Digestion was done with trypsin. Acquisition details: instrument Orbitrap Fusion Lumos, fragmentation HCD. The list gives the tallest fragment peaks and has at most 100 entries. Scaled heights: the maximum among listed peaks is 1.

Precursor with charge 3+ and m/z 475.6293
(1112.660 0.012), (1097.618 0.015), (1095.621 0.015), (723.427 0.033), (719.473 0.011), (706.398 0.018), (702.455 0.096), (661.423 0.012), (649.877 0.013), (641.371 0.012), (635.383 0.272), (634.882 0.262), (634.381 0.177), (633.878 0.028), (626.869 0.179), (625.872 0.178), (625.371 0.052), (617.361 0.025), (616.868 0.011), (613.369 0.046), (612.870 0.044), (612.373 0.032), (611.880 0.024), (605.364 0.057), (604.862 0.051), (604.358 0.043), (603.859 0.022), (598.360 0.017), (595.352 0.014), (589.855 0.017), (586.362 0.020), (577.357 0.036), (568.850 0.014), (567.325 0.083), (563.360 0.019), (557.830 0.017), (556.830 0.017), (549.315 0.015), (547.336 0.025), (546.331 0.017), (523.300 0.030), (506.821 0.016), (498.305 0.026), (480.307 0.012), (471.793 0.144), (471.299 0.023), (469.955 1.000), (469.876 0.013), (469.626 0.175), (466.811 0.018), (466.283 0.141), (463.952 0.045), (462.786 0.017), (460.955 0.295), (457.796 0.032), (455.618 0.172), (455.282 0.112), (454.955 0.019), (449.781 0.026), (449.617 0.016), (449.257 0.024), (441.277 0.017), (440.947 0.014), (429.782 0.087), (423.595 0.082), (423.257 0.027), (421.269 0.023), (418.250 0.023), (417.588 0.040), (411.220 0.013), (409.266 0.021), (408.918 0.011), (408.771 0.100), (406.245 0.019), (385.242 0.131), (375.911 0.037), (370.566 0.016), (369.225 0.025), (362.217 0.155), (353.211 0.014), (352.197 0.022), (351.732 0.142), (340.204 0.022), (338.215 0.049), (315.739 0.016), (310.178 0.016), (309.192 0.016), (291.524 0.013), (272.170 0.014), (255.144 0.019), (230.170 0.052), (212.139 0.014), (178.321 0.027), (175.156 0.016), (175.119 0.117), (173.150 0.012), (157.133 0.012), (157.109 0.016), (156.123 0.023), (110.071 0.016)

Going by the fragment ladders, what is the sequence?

The uncharged mass of the precursor at m/z 475.6293 (3+) is 1423.866 Da.

y ions in order from the C-terminus, measured from water plus a proton (19.018):
y1 175.119: +156.101 = R
y2 272.170: +97.051 = P
y3 369.225: +97.055 = P
y4 466.283: +97.058 = P
y5 567.325: +101.042 = T
y6 723.427: +156.102 = R
What is left from the last y ion to MH+: 701.45 = possibly D + K(+229.16), after taking off the terminal +229.16 (order not shown)

Together the steps give {701.45}RTPPPR, with each open stretch written as its mass.

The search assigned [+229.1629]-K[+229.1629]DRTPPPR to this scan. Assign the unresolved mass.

701.45 Da is [+229.1629]-K[+229.1629]D, whose residues add up to 701.448.
The peptide's calculated mass is 1423.867 Da.

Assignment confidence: 99%
Peak identities: {"157.109": "y1-H2O", "175.119": "y1", "230.170": "cleaved tag", "255.144": "y2-NH3", "272.170": "y2", "351.732": "b2^2+", "352.197": "y3-NH3", "353.211": "y6-H2O^2+", "362.217": "y6^2+", "369.225": "y3", "411.220": "y7-NH3^2+", "421.269": "b3-NH3^2+", "429.782": "b3^2+", "466.283": "y4", "469.626": "prec-H2O^3+", "469.955": "prec-NH3^3+", "471.299": "b4-H2O^2+", "471.793": "b4-NH3^2+", "480.307": "b4^2+", "549.315": "y5-H2O", "567.325": "y5", "568.850": "b6-NH3^2+", "577.357": "b6^2+", "702.455": "b2", "706.398": "y6-NH3", "723.427": "y6"}